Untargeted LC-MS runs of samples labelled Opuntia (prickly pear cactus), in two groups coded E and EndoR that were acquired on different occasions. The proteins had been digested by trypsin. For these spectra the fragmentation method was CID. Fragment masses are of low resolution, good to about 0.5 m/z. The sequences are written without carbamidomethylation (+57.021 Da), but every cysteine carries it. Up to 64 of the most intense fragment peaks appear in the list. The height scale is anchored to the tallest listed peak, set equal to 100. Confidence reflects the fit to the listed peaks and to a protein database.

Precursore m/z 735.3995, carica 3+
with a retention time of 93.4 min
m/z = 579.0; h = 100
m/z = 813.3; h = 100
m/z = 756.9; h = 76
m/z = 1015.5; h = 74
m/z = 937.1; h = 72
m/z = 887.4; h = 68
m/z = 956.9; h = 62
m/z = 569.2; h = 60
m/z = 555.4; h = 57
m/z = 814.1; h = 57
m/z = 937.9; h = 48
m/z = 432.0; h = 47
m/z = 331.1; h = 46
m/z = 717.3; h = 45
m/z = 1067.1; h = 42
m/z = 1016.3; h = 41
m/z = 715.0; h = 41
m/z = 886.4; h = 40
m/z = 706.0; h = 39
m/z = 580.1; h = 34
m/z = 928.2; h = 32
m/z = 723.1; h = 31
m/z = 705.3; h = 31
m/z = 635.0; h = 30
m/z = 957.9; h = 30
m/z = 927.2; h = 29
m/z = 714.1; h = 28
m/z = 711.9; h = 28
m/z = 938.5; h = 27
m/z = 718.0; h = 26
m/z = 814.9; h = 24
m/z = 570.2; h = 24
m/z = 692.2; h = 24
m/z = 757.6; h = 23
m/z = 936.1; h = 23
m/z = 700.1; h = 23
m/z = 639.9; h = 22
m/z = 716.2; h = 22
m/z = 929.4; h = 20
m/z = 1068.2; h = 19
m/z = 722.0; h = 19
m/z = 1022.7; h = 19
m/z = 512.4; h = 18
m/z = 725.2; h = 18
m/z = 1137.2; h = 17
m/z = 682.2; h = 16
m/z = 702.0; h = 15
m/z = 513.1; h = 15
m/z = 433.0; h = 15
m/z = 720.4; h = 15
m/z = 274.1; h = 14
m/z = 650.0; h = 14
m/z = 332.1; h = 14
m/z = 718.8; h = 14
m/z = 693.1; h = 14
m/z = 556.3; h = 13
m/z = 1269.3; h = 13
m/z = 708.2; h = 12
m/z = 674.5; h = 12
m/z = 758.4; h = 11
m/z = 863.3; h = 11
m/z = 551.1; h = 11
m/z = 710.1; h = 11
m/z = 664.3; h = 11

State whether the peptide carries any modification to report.
No.

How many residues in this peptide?
The peptide is 20 residues long.

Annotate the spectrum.
579.0 = y5; 813.3 = b8 or b15++; 756.9 = b14++; 1015.5 = b19++; 887.4 = b16++; 956.9 = b18-H2O++; 569.2 = b11++; 432.0 = y4; 331.1 = y3; 1067.1 = y9; 580.1 = y5 M+1; 635.0 = b12++; 927.2 = b9; 692.2 = y6 or b13++; 936.1 = y8; 1068.2 = y9 M+1; 433.0 = y4 M+1; 274.1 = y2; 551.1 = b6

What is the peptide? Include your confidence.
IPAIGVVYNPIMDELFTGVR - secure, 99%

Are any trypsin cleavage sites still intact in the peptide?
No missed sites.